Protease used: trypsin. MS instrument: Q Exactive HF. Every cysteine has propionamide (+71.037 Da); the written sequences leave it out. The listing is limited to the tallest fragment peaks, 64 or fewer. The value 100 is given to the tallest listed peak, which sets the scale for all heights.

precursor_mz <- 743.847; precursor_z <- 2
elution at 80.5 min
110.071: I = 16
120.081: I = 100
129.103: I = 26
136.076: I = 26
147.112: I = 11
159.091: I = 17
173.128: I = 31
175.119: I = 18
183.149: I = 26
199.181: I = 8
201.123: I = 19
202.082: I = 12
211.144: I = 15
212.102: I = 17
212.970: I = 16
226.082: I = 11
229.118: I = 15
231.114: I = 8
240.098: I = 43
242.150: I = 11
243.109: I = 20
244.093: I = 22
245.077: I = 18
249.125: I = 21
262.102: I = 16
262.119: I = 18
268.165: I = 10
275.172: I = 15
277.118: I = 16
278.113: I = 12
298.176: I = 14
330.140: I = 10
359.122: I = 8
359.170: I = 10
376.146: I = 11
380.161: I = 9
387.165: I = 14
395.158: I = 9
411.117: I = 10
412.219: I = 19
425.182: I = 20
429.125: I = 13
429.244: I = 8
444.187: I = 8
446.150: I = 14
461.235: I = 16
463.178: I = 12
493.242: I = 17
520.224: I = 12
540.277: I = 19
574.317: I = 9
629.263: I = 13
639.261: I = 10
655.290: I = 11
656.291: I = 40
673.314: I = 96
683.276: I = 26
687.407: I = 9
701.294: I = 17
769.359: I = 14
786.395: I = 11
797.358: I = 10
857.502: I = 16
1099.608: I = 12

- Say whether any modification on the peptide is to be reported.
  Modifications to report: none.

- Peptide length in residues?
  Residues: 12.

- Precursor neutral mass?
  1485.679 Da, the result of (m/z minus 1.00728) times 2.

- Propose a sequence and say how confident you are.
    EFFNYLPLSNQD [0.99]

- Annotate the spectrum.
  {"imm(F)": 120.081, "imm(Y)": 136.076, "LS-CO internal": 173.128, "LP-CO internal": 183.149, "LS internal": 201.123, "SN internal": 202.082, "LP internal": 211.144, "NQ internal": 243.109, "y(2)-H2O": 244.093, "y(2)-NH3": 245.077, "a(2)": 249.125, "y(2)": 262.102, "FN internal": 262.119, "b(2)": 277.118, "NY internal": 278.113, "PLS internal": 298.176, "SNQ internal": 330.140, "y(3)-NH3": 359.122, "y(3)": 376.146, "PLSN internal": 412.219, "FNY internal": 425.182, "y(4)-NH3": 446.150, "y(4)": 463.178, "PLSNQ internal": 540.277, "y(6)-NH3": 656.291, "y(6)": 673.314, "b(5)-H2O": 683.276, "b(5)": 701.294, "y(7)": 786.395}

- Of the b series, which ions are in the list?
  b2 and b5.

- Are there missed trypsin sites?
  It has none.

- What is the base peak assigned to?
  At m/z 120.081: imm(F), corresponding to the immonium ion of phenylalanine.

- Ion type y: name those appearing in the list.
  y2, y3, y4, y6 and y7.